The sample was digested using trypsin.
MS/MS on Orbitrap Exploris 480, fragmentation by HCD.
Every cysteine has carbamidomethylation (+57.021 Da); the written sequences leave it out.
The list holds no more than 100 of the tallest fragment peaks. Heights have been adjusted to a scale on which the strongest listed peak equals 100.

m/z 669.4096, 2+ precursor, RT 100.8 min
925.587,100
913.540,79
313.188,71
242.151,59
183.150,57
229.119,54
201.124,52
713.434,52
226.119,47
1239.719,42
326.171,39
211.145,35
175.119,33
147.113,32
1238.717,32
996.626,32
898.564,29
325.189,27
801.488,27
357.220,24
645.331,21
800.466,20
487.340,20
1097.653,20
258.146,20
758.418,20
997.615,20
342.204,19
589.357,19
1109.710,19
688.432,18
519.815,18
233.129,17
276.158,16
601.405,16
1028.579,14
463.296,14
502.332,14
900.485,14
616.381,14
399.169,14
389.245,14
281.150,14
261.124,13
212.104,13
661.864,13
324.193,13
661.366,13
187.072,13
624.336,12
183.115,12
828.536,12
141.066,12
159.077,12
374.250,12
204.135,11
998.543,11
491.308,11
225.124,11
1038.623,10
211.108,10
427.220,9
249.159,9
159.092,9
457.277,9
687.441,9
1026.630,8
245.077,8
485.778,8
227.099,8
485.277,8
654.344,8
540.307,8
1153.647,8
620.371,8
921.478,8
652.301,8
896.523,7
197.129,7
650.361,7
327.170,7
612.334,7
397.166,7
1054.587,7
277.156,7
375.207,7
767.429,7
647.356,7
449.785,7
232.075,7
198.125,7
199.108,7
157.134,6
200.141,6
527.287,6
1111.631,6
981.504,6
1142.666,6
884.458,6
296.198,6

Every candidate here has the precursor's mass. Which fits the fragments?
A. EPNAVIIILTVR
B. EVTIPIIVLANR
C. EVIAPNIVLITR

It's C: EVIAPNIVLITR.

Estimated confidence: almost certain
Peak identities: 175.119 y1, 502.332 y4, 601.405 y5, 828.536 y7, 925.587 y8, 463.296 y8++, 996.626 y9, 1109.710 y10, 229.119 b2, 342.204 b3, 624.336 b6, 211.108 b2-H2O, 324.193 b3-H2O, 201.124 a2, 325.189 int(PNI)
Likely interfering peptide: IPPSDVKPYIPQVPLDLSPEAIKR (4+), giving 211.145 b2, 487.340 y4, 616.381 y5, 713.434 y6, 800.466 y7, 1028.579 y9, 1238.717 y11